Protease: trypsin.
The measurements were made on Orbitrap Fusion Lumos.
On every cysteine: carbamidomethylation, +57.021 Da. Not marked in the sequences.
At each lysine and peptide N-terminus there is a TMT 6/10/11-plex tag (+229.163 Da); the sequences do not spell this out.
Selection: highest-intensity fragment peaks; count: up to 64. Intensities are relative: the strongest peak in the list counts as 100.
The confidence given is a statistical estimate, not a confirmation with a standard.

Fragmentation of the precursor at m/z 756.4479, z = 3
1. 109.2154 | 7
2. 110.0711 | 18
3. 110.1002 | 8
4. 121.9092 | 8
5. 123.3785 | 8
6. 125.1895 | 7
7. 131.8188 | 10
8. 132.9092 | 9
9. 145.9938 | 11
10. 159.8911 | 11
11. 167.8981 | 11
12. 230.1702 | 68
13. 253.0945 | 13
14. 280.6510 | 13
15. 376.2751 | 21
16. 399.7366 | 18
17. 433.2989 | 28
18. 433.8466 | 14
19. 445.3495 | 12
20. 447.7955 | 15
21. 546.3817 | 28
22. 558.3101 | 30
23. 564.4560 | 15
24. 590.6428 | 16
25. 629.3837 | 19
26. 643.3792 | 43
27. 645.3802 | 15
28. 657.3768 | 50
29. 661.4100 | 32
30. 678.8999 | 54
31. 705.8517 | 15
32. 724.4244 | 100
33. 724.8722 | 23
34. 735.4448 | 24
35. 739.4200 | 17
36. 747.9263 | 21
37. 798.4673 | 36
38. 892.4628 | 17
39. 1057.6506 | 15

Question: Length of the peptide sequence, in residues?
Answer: Peptide length = 14 residues.

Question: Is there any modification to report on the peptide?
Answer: No, there is none to report.

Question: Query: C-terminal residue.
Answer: K, that is, lysine.

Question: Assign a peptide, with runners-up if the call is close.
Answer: KELLDNNAIHDLGK - 99%

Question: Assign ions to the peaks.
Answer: 376.2751 y_1, 433.2989 y_2, 546.3817 y_3, 661.4100 y_4, 798.4673 y_5, 399.7366 y_5^2+, 643.3792 b_7^2+, 678.8999 b_8^2+, 735.4448 b_9^2+, 110.0711 Imm-H, 230.1702 intact tag

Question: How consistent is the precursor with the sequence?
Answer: -1.5 ppm, based on a calculated m/z of 756.4491.

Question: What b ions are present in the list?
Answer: b7, b8 and b9.